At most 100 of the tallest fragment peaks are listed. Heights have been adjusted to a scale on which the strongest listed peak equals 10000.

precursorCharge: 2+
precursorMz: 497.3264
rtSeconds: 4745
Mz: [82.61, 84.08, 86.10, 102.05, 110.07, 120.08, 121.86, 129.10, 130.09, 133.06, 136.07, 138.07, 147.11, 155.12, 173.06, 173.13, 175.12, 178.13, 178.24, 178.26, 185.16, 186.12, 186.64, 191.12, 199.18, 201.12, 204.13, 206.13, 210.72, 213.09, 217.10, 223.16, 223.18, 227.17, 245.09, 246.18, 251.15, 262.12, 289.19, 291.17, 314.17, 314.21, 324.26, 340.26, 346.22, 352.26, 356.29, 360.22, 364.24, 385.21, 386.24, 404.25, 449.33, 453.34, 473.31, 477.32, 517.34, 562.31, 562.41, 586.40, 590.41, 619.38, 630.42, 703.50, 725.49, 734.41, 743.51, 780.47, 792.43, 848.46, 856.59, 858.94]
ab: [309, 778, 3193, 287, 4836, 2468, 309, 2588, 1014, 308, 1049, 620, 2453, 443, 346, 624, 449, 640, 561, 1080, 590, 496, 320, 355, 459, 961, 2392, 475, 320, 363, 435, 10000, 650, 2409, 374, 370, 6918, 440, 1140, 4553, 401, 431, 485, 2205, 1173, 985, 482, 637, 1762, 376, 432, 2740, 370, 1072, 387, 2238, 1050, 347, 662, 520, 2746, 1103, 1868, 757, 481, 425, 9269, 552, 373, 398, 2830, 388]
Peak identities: 147.11 (y1), 204.13 (y2), 291.17 (y3), 404.25 (y4), 517.34 (y5), 630.42 (y6), 743.51 (y7), 856.59 (y8), 251.15 (b2), 364.24 (b3), 477.32 (b4), 590.41 (b5), 703.50 (b6), 129.10 (y1-H2O), 130.09 (y1-NH3), 186.12 (y2-H2O), 386.24 (y4-H2O), 725.49 (y7-H2O), 346.22 (b3-H2O), 223.16 (a2), 449.33 (a4), 562.41 (a5), 173.13 (int. LS-CO), 199.18 (int. II-CO), 201.12 (int. LS), 227.17 (int. II), 314.21 (int. ILS), 340.26 (int. IIL), 453.34 (int. IILI), 84.08 (imm(K-NH3)), 86.10 (imm(L/I)), 110.07 (imm(H))
Rank 1: HIILILSGK - 0.99
Chemical formula: C47H84N12O11
Monoisotopic mass: 992.6383 Da
Precursor mass error: -0.0 ppm
Explained intensity: 77%
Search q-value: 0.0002
Neutral mass: 992.638 Da
Order not shown by the fragments: none

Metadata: Experimental condition: organism: Saccharomyces cerevisiae. Protein digestion was performed with trypsin. Fragmentation by HCD.